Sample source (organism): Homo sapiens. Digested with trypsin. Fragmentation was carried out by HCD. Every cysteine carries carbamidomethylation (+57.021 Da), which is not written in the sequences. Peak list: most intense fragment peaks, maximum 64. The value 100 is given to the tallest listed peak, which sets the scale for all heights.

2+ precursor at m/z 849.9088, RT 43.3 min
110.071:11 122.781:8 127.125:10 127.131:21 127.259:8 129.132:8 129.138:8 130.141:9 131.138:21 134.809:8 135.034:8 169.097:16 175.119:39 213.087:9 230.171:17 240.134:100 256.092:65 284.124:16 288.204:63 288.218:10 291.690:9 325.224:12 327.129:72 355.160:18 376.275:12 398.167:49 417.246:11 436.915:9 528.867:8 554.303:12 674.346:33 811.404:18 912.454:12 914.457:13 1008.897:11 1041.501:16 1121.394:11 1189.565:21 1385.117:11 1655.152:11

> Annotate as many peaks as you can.
175.119 [y(1) +R] | 288.204 [y(2) +I] | 417.246 [y(3) +E] | 674.346 [y(6) +GAE] | 811.404 [y(7) +H] | 912.454 [y(8) +T] | 1041.501 [y(9) +E] | 256.092 [b(2) +[+43.0058]-DP] | 327.129 [b(3) +A] | 398.167 [b(4) +A] | 169.097 [internal-PA] | 240.134 [internal-PAA] | 110.071 [imm(H)]

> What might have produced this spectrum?
[+43.0058]-DPAALFETHGAEEIR
Match probability: 99%

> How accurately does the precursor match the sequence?
That is an error of +1.3 ppm, since the calculated m/z is 849.9077.

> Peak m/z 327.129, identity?
m/z 327.129 = b(3); the first 3 residues (DPA), charge 1+.

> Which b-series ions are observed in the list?
b2, b3 and b4.

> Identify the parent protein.
Conserved oligomeric Golgi complex subunit 1 (COG1, Q8WTW3), residues 17 to 31.